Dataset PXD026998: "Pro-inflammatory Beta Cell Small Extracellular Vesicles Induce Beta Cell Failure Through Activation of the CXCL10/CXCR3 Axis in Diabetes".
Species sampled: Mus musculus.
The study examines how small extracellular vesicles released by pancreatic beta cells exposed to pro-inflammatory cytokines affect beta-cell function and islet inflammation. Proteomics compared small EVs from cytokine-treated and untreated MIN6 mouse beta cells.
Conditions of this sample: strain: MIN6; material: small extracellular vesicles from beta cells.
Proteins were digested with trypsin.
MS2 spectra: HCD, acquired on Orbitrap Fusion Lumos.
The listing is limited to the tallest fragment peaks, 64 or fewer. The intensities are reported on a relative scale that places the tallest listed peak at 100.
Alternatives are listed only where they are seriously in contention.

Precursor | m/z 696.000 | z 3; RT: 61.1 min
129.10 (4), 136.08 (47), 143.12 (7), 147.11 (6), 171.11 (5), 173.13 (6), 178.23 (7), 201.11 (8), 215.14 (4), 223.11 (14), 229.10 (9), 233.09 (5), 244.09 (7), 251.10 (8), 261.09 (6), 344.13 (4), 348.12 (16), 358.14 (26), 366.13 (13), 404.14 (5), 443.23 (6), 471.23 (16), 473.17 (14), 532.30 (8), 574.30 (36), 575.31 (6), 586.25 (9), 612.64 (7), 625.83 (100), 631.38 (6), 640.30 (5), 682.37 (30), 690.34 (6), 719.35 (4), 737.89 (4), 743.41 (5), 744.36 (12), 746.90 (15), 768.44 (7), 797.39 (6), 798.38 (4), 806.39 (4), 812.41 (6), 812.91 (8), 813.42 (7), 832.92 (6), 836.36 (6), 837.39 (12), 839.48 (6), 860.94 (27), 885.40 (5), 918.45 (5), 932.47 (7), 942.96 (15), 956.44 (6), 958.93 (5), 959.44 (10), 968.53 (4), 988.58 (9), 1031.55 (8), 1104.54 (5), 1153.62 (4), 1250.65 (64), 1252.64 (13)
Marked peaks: y1-H2O+ 129.10; immonium Y 136.08; y1+ 147.11; int PM-CO 201.11; a2+ 223.11; int PM 229.10; b2-H2O+ 233.09; int NE 244.09; b2+ 251.10; int ME 261.09; int DPM 344.13; b3-H2O+ 348.12; int PME 358.14; b3+ 366.13; int PMEI 471.23; int DPME 473.17; y5+ 532.30; y16+++ 574.30; y17+++ 612.64; y12++ 625.83; y6+ 631.38; y13++ 682.37; y14-H2O++ 737.89; y14++ 746.90; y7+ 768.44; y15++ 812.41; y15++ iso1 812.91; b7+ 836.36; y8+ 839.48; y16++ 860.94; y17++ 918.45; y9+ 968.53; y12+ 1250.65
Peptide: YSDPMEIPANEAHVSANLK
Est. probability: 0.90
Mods: none | Elemental formula: C90H140N24O31S | Monoisotopic mass: 2084.9837 Da | Matched intensity: 72% | Bond coverage: 12 of 18 | Protein: Carbohydrate sulfotransferase 11 (Chst11, Q9JME2) | Protein positions: 144-162 | Organism: Mus musculus | Observed mass: 2084.978 Da | Stretches of unproven order: Y1-S2, P8-N10, S15-L18